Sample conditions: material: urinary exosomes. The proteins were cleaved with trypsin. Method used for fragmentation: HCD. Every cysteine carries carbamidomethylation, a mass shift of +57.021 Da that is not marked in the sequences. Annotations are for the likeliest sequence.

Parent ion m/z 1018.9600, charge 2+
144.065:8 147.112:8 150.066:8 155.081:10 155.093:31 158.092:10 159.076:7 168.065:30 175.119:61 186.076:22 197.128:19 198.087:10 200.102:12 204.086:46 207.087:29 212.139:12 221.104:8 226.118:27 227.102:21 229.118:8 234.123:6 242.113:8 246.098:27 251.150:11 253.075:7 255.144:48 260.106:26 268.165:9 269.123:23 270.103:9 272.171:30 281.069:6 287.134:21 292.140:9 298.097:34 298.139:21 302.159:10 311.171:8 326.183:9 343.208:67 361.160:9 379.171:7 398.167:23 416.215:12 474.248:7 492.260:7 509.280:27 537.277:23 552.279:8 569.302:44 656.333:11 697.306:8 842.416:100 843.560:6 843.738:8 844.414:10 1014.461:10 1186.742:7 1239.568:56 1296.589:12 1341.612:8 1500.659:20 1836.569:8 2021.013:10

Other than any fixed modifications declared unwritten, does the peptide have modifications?
No, none.

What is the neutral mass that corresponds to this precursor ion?
Take the m/z, subtract 1.00728, multiply what remains by 2, and you get 2035.905 Da.

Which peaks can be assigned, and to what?
158.092 [y(1)-NH3+]; 159.076 [internal-AS]; 175.119 [y(1)+]; 200.102 [b(3)+]; 226.118 [internal-PQ]; 227.102 [internal-PE]; 251.150 [internal-LH]; 255.144 [y(2)-NH3+]; 269.123 [b(4)-H2O+]; 270.103 [internal-HC-CO]; 272.171 [y(2)+]; 287.134 [b(4)+]; 298.097 [internal-HC]; 298.139 [internal-PEA]; 326.183 [y(3)-NH3+]; 343.208 [y(3)+]; 398.167 [internal-PQGD]; 509.280 [a(6)+]; 537.277 [b(6)+]; 552.279 [y(5)-NH3+]; 569.302 [y(5)+]; 656.333 [y(6)+]; 697.306 [b(7)+]; 842.416 [y(7)+]; 1014.461 [y(9)+]; 1239.568 [y(11)+]; 1500.659 [y(13)+]

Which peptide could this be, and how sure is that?
GAASLHCTPQGDWSPEAPR (confident, 99%)